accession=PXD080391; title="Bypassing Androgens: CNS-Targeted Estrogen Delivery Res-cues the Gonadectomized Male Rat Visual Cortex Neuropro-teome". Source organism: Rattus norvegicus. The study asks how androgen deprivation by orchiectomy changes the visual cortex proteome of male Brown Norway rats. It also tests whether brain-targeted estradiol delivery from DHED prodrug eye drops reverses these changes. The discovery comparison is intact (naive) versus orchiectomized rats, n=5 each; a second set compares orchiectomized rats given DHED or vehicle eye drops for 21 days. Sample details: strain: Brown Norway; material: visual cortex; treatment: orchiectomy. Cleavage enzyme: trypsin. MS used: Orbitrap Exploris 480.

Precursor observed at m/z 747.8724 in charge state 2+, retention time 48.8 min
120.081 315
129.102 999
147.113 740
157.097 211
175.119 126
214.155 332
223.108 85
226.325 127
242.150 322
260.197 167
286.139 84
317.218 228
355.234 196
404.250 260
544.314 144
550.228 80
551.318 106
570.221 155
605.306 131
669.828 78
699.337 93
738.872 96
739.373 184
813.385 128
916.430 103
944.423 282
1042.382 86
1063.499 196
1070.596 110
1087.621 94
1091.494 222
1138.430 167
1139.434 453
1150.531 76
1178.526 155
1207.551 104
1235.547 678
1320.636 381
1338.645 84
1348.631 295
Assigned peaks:
mz,ion
147.113,y1 +K
260.197,y2 +L
317.218,y3 +G
404.250,y4 +S
551.318,y5 +F
605.306,y11^2
1338.645,y12 +E
669.828,y12^2
157.097,b2 +GV
286.139,b3 +E
699.337,b7
813.385,b8 +N
944.423,b9 +M
1091.494,b10 +F
1178.526,b11 +S
1235.547,b12 +G
1348.631,b13 +L
1320.636,y12-H2O
129.102,a2
916.430,a9
1063.499,a10
1150.531,a11
1207.551,a12
738.872,precursor-H2O^2
120.081,immonium F
Rank 1: GVEAARDNMFSGLK
Estimated probability: 99%
Chemical formula: C63H103N19O21S; Calculated monoisotopic mass: 1493.7297 Da; Precursor mass error: +0.4 ppm; Share of listed intensity explained: 70%; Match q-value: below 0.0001; Protein match: Glucose-6-phosphate isomerase (Gpi, Q6P6V0); Residues: 76-89; Species: Rattus norvegicus; Measured neutral mass: 1493.730 Da